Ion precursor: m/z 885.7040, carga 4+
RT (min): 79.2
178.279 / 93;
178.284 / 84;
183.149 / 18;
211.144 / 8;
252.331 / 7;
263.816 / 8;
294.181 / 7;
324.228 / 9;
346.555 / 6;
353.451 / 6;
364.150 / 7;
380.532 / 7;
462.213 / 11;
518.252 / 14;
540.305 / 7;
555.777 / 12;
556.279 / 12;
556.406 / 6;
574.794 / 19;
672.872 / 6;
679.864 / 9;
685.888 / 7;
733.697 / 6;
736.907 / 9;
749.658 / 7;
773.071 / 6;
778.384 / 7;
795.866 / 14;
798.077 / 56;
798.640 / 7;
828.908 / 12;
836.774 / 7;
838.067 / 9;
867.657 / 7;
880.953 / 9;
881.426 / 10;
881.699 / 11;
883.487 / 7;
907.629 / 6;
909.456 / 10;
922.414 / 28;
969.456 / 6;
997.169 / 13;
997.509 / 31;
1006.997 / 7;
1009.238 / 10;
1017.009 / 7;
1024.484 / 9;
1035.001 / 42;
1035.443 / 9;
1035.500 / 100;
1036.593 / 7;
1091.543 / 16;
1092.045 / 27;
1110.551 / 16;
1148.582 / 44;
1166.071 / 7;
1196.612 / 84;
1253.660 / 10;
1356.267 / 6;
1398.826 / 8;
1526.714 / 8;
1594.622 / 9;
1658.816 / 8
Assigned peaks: 324.228 internal-IIP, 518.252 b9++, 574.794 b10++, 679.864 b12++, 798.077 y24+++, 922.414 b8, 1035.001 y21++, 1035.500 b9, 1091.543 y22++, 1092.045 y22++ isotope, 1148.582 b10, 1196.612 y24++
Potential peptides:
1. DIKGTDEYIIPIIGDGALTGGMALEALNHIGDEK (prob. 60%)
Observed mass: 3538.787 Da

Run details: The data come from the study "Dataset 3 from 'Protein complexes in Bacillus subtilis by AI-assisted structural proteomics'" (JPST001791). The sample was prepared from Bacillus subtilis subsp. subtilis str. 168. Sample conditions: strain: 168; material: cells, soluble proteome; treatment: in-cell crosslinking with DSSO; extract: crosslinked peptides enriched by cation exchange and size exclusion chromatography. Cleavage enzyme: trypsin. These spectra were measured on Orbitrap Fusion Lumos.